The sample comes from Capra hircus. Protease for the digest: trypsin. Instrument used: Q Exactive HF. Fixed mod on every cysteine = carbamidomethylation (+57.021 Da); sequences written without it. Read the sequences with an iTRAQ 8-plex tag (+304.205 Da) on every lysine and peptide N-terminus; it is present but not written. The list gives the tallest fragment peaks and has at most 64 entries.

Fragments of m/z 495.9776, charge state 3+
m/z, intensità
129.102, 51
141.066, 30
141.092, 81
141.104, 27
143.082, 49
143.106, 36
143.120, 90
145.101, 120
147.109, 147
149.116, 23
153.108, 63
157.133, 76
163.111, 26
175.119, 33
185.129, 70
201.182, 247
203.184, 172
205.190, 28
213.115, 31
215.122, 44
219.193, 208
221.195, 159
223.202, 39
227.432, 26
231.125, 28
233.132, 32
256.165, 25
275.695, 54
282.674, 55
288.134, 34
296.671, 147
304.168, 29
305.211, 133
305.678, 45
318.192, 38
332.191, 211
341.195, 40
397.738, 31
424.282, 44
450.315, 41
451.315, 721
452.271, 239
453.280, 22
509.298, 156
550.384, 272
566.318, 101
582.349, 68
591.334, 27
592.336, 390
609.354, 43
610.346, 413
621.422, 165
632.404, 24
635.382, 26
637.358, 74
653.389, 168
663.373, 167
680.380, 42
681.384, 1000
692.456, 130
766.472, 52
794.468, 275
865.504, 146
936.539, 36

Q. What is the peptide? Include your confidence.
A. {"FGTAIAAVK": 0.99}

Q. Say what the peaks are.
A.
y(1): 451.315
y(2): 550.384
y(2)^2: 275.695
y(3): 621.422
y(4): 692.456
b(2): 509.298
b(3): 610.346
b(4): 681.384
b(5): 794.468
b(6): 865.504
b(7): 936.539
b(3)-H2O: 592.336
b(4)-H2O: 663.373
a(1): 424.282
a(3): 582.349
a(4): 653.389
a(5): 766.472
internal AA: 143.082
internal AI-CO: 157.133
internal AI: 185.129
internal AIA: 256.165
tag ion: 305.211

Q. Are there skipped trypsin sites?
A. No, none.

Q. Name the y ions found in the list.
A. y1, y2, y3 and y4.

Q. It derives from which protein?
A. Integrin alpha-1 (ITGA1, A0A452FI09), residues 570 to 578; the same sequence is also encoded elsewhere (other genes: 6).

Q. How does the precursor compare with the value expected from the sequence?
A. Expected m/z 495.9798; deviation -4.5 ppm.